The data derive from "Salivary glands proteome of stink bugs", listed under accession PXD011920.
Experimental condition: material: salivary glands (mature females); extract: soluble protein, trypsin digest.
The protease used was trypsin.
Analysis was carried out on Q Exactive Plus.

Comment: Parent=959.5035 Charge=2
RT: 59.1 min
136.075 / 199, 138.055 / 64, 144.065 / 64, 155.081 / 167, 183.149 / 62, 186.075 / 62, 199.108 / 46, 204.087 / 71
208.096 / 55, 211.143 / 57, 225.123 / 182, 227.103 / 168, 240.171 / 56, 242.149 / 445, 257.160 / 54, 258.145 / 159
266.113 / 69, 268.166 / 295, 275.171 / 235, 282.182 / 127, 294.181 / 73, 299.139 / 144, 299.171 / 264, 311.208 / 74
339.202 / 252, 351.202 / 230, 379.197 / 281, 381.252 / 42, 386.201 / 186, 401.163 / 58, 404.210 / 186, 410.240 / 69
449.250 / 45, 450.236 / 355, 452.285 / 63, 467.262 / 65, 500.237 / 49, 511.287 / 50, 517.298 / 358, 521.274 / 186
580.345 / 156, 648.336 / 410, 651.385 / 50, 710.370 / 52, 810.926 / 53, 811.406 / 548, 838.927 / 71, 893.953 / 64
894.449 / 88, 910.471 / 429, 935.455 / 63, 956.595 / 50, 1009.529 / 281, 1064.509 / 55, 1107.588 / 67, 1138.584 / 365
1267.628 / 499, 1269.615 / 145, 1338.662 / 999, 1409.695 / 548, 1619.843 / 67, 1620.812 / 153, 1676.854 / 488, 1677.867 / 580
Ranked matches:
- LQGPLAAEEVVFM[Oxidation]LEQK: 0.99
Elemental formula: C86H140N20O27S; Calculated monoisotopic mass: 1916.9918 Da; Precursor error: +0.4 ppm; Share of listed intensity explained: 73%; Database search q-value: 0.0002
Peak labels:
internal-GP	155.081
internal-PL-CO	183.149
internal-PL	211.143
b2-NH3	225.123
b2	242.149
y2-H2O	257.160
y2-NH3	258.145
internal-GPL	268.166
y2	275.171
internal-PLA	282.182
b3	299.171
internal-GPLA	339.202
b4-NH3	379.197
y3-H2O	386.201
internal-AAEE	401.163
y3	404.210
y4	517.298
b6	580.345
b7	651.385
y6	811.406
y15 2+	838.927
y16-H2O 2+	893.953
y16-NH3 2+	894.449
y7	910.471
y8	1009.529
b11	1107.588
y9	1138.584
y10	1267.628
y11	1338.662
y12	1409.695
y14	1619.843
y15	1676.854
y15 isotope	1677.867